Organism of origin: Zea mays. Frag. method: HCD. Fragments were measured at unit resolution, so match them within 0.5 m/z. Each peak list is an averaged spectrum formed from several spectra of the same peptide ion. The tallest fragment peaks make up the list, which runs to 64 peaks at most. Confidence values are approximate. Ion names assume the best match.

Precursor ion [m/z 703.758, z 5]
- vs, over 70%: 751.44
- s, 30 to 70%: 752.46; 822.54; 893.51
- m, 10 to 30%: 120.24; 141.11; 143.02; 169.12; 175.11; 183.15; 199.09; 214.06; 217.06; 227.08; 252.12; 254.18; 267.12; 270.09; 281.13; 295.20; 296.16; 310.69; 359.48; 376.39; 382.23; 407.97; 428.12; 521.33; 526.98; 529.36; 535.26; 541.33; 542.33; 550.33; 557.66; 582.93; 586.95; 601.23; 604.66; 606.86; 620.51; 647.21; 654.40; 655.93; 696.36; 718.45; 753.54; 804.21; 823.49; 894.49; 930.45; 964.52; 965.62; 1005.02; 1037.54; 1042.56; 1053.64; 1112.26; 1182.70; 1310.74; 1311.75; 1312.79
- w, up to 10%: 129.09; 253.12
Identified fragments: 120.24 (immonium F), 141.11 (a2), 169.12 (b2), 175.11 (y1), 252.12 (b3-H2O), 270.09 (b3), 295.20 (y2-NH3), 310.69 (b6++), 359.48 (b7++), 376.39 (y7++), 407.97 (b8++), 535.26 (b11++), 541.33 (y5), 542.33 (y5 13C), 654.40 (y6), 655.93 (b13++), 751.44 (y7), 752.46 (y7 13C), 822.54 (y8), 823.49 (y8 13C), 893.51 (y9), 964.52 (y10), 965.62 (y10 13C), 1182.70 (b12), 1310.74 (b13), 1311.75 (b26++)
First choice: APTPRPPPPASLQPES(+79.97)PGVFFSAAAAAAPLGTAHR
Probability: 70%
Competing matches: APTPRPPPPASLQPESPGVFFS(+79.97)AAAAAAPLGTAHR (25%)
The site of the modification is ambiguous.